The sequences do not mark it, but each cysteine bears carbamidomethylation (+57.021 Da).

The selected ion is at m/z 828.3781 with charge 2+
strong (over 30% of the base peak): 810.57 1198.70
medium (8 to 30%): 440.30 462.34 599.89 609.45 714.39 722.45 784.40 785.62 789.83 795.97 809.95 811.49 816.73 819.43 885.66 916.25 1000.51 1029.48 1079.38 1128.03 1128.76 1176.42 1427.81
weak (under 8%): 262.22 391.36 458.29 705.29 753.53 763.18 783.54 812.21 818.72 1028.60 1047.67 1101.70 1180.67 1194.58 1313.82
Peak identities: 262.22 is y2 | 391.36 is y3 | 462.34 is y4 | 609.45 is y5 | 722.45 is y6 | 885.66 is y7 | 1000.51 is y8 | 1101.70 is y9 | 1198.70 is y10 | 599.89 is y10²⁺ | 1313.82 is y11 | 1427.81 is y13 | 714.39 is y13²⁺ | 458.29 is b5 | 1047.67 is b10 | 1194.58 is b11 | 1180.67 is y10-H2O | 440.30 is b5-H2O | 753.53 is b8-H2O | 1029.48 is b10-H2O | 819.43 is prec-H2O²⁺
Peptide call: EVGGDPTDYLFAEDK
How sure: firm
Mods: none
Molecular formula: C73H106N16O28
Error: +3.3 ppm
Share of listed intensity explained: 57%
Backbone bonds with an ion: 11 of 14
Protein match: Exportin-1 (CRM1, P30822)
Organism: Saccharomyces cerevisiae
Precursor neutral mass: 1654.742 Da
Residues the ladder does not order: E1-V2, D14-K15

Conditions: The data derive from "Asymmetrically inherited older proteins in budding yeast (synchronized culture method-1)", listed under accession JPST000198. Species: Saccharomyces cerevisiae. Experimental condition: material: mother cells; treatment: alpha-factor synchronization; time: one cell cycle after G1 release; fraction: fraction 1. The sample was digested using trypsin. Analysis was carried out on LTQ Orbitrap. Fragments were measured at unit resolution, so match them within 0.5 m/z.